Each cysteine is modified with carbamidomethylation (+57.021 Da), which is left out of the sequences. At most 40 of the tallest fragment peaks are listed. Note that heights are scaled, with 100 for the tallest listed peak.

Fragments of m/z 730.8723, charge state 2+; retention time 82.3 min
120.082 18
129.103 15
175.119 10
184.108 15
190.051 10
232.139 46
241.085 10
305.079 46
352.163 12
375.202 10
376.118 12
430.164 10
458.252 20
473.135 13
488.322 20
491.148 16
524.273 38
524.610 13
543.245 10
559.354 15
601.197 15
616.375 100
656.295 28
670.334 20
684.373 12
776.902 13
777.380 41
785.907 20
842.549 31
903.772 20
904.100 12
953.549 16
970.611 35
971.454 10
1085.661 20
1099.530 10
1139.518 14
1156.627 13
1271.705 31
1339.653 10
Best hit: (+42.01)-M(+15.99)DADQLLGASIIR
ID confidence: 0.99
Modified residues: acetylation on the N-terminus and oxidation on M1; Calculated monoisotopic mass: 1459.7341 Da; Precursor error: -2.8 ppm; Cleavages seen: 9 of 12; Order not fixed by the main ion series: S10-I12
What each peak is: 175.12: y(1) | 190.05: b(1) | 305.08: b(2) | 376.12: b(3) | 473.14: b(4)-18 | 488.32: y(4) | 491.15: b(4) | 559.35: y(5) | 601.20: b(5)-18 | 616.38: y(6) | 842.55: y(8) | 970.61: y(9) | 1271.71: y(12)

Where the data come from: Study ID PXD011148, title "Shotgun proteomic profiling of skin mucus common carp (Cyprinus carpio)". The sample was obtained from Cyprinus carpio. Sample conditions: material: skin mucus; treatment: Ichthyophthirius multifiliis exposure by cohabitation; time: 1 day post-exposure; group: exposed 1 day. Proteins were proteolysed with trypsin. MS instrument: TripleTOF 5600.